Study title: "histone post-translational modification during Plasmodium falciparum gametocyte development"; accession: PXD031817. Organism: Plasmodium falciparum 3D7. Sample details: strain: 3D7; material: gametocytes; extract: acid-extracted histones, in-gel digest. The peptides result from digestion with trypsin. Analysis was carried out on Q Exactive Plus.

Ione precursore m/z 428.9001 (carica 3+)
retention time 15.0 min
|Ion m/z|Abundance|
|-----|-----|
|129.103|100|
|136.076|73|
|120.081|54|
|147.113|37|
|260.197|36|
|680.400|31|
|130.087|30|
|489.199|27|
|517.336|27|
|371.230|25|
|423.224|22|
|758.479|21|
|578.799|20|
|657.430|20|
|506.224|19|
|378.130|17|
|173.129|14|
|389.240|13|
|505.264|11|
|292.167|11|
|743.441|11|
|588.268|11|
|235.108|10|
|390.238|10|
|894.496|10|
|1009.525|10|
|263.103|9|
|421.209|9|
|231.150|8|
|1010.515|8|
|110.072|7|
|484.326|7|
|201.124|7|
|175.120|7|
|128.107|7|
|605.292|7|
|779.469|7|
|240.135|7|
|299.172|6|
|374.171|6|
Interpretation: KFDDVYKELK (confidence 0.99)
Modifications: none | Error: +1.8 ppm | Matched intensity: 83% | Measured neutral mass: 1283.678 Da
Marked peaks:
- 147.113: y1+
- 260.197: y2+
- 389.240: y3+
- 517.336: y4+
- 680.400: y5+
- 779.469: y6+
- 390.238: y6++
- 894.496: y7+
- 1009.525: y8+
- 505.264: y8++
- 578.799: y9++
- 506.224: b4+
- 605.292: b5+
- 129.103: y1-H2O+
- 130.087: y1-NH3+
- 371.230: y3-H2O+
- 374.171: b3-NH3+
- 489.199: b4-NH3+
- 588.268: b5-NH3+
- 423.224: parent-NH3+++
- 235.108: int(FD-CO)
- 263.103: int(FD)
- 292.167: int(YK)
- 378.130: int(FDD)
- 421.209: int(YKE)
- 120.081: immonium F
- 136.076: immonium Y